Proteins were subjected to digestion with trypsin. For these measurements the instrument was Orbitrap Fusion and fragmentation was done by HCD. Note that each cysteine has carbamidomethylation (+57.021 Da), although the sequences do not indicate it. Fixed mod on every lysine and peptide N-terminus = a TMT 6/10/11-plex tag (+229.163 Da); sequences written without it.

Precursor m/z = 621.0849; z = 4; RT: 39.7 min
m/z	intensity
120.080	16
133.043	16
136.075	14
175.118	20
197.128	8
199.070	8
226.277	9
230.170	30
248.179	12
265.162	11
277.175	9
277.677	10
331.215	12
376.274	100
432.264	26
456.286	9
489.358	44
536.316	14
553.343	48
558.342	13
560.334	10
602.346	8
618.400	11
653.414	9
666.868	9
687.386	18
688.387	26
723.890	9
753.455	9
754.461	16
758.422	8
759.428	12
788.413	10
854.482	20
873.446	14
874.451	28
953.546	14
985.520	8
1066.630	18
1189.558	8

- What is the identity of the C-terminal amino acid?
  K, that is, lysine.

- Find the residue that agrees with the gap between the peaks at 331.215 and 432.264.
  The gap comes to 101.049. The residue that fits is threonine (T), residue mass 101.048.

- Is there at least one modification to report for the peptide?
  Modifications to report: none.

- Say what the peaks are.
  y1 +K 376.274 | y2 +I 489.358 | y3 +E 618.400 | b1 +T 331.215 | b2 +T 432.264 | b6 854.482 | b7 +V 953.546 | b8 +L 1066.630 | b9(2+) +H 602.346 | b10(2+) +E 666.868 | b11(2+) +N 723.890 | b12(2+) +E 788.413 | internal-PV 197.128 | tag ion 230.170

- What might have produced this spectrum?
  TTPPVEVLHENESGGSEIK (0.99)

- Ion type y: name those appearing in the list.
  y1, y2 and y3.

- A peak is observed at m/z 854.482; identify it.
  The peak at m/z 854.482 comes from b6, that is, the first 6 residues (TTPPVE), charge 1+.

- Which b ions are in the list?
  b1, b2, b6, b7, b8, b9, b10, b11 and b12.

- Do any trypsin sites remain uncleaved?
  No.